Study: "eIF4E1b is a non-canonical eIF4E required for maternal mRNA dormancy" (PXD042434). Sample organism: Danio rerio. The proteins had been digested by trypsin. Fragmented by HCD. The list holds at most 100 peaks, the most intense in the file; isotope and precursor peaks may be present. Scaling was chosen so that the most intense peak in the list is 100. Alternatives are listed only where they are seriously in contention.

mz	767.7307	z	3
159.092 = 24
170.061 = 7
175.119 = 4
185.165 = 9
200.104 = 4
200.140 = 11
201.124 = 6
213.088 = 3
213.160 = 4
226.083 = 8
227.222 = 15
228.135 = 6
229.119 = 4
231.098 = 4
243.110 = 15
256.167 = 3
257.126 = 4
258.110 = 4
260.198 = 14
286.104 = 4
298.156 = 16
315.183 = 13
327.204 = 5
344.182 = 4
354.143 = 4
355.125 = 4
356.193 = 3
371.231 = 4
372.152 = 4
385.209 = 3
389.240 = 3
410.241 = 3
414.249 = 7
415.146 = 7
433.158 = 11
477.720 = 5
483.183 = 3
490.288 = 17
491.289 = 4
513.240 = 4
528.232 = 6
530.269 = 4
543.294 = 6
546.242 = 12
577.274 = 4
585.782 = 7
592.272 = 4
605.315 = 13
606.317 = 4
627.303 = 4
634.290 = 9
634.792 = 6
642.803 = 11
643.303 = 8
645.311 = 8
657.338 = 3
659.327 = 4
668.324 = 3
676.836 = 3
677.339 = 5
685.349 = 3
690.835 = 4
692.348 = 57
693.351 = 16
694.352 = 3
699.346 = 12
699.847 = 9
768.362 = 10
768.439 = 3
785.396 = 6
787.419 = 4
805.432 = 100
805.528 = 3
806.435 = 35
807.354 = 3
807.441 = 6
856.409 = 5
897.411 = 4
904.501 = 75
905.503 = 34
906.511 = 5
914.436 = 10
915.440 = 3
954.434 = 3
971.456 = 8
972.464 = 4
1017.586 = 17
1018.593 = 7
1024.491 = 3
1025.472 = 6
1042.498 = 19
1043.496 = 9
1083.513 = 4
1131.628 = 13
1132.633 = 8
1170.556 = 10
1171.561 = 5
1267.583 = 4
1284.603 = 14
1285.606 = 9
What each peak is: Imm-W at 159.092 | int LV-CO at 185.165 | int AQ at 200.104 | int NL-CO at 200.140 | int IS at 201.124 | int TE-H2O at 213.088 | int LV at 213.160 | int NL at 228.135 | int VE at 229.119 | int TE at 231.098 | int NQ at 243.110 | int GAQ at 257.126 | int QE at 258.110 | y2 at 260.198 | b2-NH3 at 298.156 | b2 at 315.183 | int NLV at 327.204 | int TEL at 344.182 | int ENQ-H2O at 354.143 | int QNL at 356.193 | y3-H2O at 371.231 | int ENQ at 372.152 | y3 at 389.240 | b3 at 414.249 | int SDTE at 433.158 | b8-NH3++ at 477.720 | y4 at 490.288 | y4 isotope at 491.289 | b9-NH3++ at 513.240 | b4 at 543.294 | b10-NH3++ at 577.274 | b10++ at 585.782 | y5 at 605.315 | y5 isotope at 606.317 | b11-NH3++ at 634.290 | b11-NH3++ isotope at 634.792 | b11++ at 642.803 | b11++ isotope at 643.303 | b5 at 657.338 | b12-NH3++ at 690.835 | y6 at 692.348 | y6 isotope at 693.351 | y6 2nd isotope at 694.352 | b12++ at 699.346 | b12++ isotope at 699.847 | b6 at 785.396 | y7-H2O at 787.419 | y7 at 805.432 | y7 isotope at 806.435 | y7 2nd isotope at 807.441 | b7-NH3 at 897.411 | y8 at 904.501 | y8 isotope at 905.503 | y8 2nd isotope at 906.511 | b7 at 914.436 | b7 isotope at 915.440 | b8-NH3 at 954.434 | b8 at 971.456 | b8 isotope at 972.464 | y9 at 1017.586 | y9 isotope at 1018.593 | b9-H2O at 1024.491 | b9-NH3 at 1025.472 | b9 at 1042.498 | b9 isotope at 1043.496 | y10 at 1131.628 | y10 isotope at 1132.633 | b10 at 1170.556 | b10 isotope at 1171.561 | b11-NH3 at 1267.583 | b11 at 1284.603 | b11 isotope at 1285.606
Leading candidate: WKVENQEGAQNLVISDTELK (0.99)
Modified residues: none
Elemental formula: C100H161N27O35
Theoretical neutral mass: 2300.1648 Da
Precursor error: +2.4 ppm
Matched intensity: 85%
Backbone bonds with an ion: 17 of 19
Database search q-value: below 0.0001
Source protein: Adenylyl cyclase-associated protein (cap1, Q6YBS2)
Location: 317-336
Protein's organism: Danio rerio
Observed mass: 2300.170 Da
Residues the ladder does not order: W1-K2, L19-K20